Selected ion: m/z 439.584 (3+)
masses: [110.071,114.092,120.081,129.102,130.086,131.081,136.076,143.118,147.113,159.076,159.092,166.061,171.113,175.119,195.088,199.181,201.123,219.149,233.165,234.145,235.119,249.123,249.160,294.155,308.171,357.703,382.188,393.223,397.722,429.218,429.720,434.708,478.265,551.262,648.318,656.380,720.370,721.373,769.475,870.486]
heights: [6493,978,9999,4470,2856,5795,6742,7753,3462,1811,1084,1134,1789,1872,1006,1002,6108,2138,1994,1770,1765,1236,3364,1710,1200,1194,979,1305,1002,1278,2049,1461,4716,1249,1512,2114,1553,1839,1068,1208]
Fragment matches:
  147.113 y1
  234.145 y2
  478.265 y4
  357.703 y6(2+)
  870.486 y8
  171.113 b2
  129.102 y1-18
  130.086 y1-17
  143.118 a2
  294.155 int(GVH)
  393.223 int(GVHV)
  110.071 imm H
  120.081 imm F
  136.076 imm Y
Match: AVYIGVHVPFSK
Certainty: confident
PTMs: none | Chemical formula: C64H97N15O15 | Monoisotopic mass: 1315.7289 Da | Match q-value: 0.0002 | Species: Homo sapiens | Observed mass: 1315.730 Da | Residues the ladder does not order: A1-V2, Y3-I4, G5-V6, H7-V8, P9-F10

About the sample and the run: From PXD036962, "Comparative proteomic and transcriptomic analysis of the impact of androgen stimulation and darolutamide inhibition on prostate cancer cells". Biological source: Homo sapiens. Protein digestion was performed with trypsin. Data were collected with HCD fragmentation on Q Exactive Plus.